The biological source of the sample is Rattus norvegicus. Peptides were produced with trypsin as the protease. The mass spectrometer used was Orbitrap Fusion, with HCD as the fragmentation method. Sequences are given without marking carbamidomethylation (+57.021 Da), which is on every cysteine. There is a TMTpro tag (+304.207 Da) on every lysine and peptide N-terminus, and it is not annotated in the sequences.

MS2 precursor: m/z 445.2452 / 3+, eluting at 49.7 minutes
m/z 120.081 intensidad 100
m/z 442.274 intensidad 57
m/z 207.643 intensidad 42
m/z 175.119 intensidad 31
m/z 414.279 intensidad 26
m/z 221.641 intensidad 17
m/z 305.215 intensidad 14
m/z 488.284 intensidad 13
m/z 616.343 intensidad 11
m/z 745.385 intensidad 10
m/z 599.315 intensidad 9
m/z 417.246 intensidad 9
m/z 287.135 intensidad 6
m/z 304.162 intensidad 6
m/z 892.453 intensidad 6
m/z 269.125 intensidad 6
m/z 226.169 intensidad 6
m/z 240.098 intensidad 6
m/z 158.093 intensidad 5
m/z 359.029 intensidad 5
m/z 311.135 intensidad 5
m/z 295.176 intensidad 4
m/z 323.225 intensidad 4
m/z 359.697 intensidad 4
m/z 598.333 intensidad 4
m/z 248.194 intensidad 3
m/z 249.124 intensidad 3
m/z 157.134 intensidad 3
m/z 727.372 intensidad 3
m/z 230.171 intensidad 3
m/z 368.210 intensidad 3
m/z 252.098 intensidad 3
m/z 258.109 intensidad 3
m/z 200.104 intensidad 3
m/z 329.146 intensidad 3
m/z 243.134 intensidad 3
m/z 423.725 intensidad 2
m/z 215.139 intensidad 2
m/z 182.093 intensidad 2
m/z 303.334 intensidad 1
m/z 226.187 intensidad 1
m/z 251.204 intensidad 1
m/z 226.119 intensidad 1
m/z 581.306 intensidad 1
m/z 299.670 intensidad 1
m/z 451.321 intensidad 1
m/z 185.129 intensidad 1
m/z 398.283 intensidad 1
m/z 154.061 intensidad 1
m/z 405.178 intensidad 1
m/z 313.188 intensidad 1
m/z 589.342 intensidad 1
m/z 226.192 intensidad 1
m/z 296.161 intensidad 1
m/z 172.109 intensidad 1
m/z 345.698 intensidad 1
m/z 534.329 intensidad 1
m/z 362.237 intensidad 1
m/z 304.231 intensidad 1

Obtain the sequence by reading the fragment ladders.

From precursor m/z 445.2452 and charge 3+, the neutral mass comes to 1332.714 Da.

The y ladder begins at 19.018 (water plus a proton) and is read from the C-terminus:
y1 175.119: +156.101 = R
y2 304.162: +129.043 = E
y3 417.246: +113.084 = L/I
y4 488.284: +71.038 = A
y5 616.343: +128.059 = Q
y6 745.385: +129.042 = E
y7 892.453: +147.068 = F
How far from the last y ion to MH+? 441.27 = H with the terminal +304.21

b series from the N-terminal end, starting value H+ (1.007):
b1 442.274: +441.267 = H with the terminal +304.21
b2 589.342: +147.068 = F

Calculated mass 1332.711 Da; matched peptide HFEQAIER. The steps do not tell L from I, so the letters chosen there are not shown by the ladders.

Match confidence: almost certain, 99%
Fragment ions: 175.119 = y(1); 304.162 = y(2); 417.246 = y(3); 488.284 = y(4); 616.343 = y(5); 745.385 = y(6); 892.453 = y(7); 442.274 = b(1); 221.641 = b(1)^2; 589.342 = b(2); 295.176 = b(2)^2; 359.697 = b(3)^2; 423.725 = b(4)^2; 158.093 = y(1)-NH3; 287.135 = y(2)-NH3; 598.333 = y(5)-H2O; 599.315 = y(5)-NH3; 299.670 = y(5)-H2O^2; 727.372 = y(6)-H2O; 414.279 = a(1); 157.134 = int. AI-CO; 172.109 = int. QA-CO; 185.129 = int. AI; 200.104 = int. QA; 215.139 = int. IE-CO; 240.098 = int. EQ-H2O; 243.134 = int. IE; 258.109 = int. EQ; 311.135 = int. EQA-H2O; 313.188 = int. QAI; 329.146 = int. EQA; 405.178 = int. FEQ; 120.081 = immonium F; 305.215 = tag ion